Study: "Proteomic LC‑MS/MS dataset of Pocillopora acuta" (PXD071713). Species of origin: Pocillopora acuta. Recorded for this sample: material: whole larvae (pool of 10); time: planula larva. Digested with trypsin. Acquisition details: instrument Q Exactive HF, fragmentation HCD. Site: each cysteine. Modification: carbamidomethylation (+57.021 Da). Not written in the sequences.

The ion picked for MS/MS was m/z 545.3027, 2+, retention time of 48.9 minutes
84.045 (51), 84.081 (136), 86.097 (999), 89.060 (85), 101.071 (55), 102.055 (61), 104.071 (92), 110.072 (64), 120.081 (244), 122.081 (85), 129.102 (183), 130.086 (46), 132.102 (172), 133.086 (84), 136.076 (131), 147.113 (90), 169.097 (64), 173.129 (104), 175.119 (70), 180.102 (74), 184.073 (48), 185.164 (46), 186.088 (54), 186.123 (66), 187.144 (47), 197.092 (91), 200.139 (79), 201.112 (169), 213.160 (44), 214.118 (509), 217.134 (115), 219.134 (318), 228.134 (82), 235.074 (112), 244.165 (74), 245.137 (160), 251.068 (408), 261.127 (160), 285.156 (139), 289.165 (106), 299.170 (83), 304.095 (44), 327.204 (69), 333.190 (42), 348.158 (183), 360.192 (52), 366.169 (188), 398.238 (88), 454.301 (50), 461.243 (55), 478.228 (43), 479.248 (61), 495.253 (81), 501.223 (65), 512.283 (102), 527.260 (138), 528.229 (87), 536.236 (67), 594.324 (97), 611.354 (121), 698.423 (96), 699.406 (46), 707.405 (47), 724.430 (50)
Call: VNIGQVIM[Oxidation]SL
Assignment confidence: 99%
Mods: oxidation on M8
Elemental formula: C47H84N12O15S
Bonds covered: 7 of 9
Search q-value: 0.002
Stretches of unproven order: V1-N2, G4-Q5
Fragment ions: L/I immonium at 86.10, b2 at 214.12, y2 at 219.13, y3 at 366.17, y3-H2O at 348.16, y1 at 132.10, int(IM[Oxidation]) at 261.13, int(NIG) at 285.16, b6 at 611.35, int(M[Oxidation]S) at 235.07, b5 at 512.28, b6-NH3 at 594.32, b2-NH3 at 197.09, int(IGQV) at 398.24, int(IGQ) at 299.17, int(NI) at 228.13, b5-NH3 at 495.25, int(NI-CO) at 200.14, b3 at 327.20, a2 at 186.12, y4 at 479.25, Q immonium at 101.07, y4-H2O at 461.24, int(GQ) at 186.09, int(VIM[Oxidation]) at 360.19, Q-NH3 immonium at 84.05, b7 at 724.43, b7-NH3 at 707.41, int(VI-CO) at 185.16, y7-CH4SO at 699.41, int(VI) at 213.16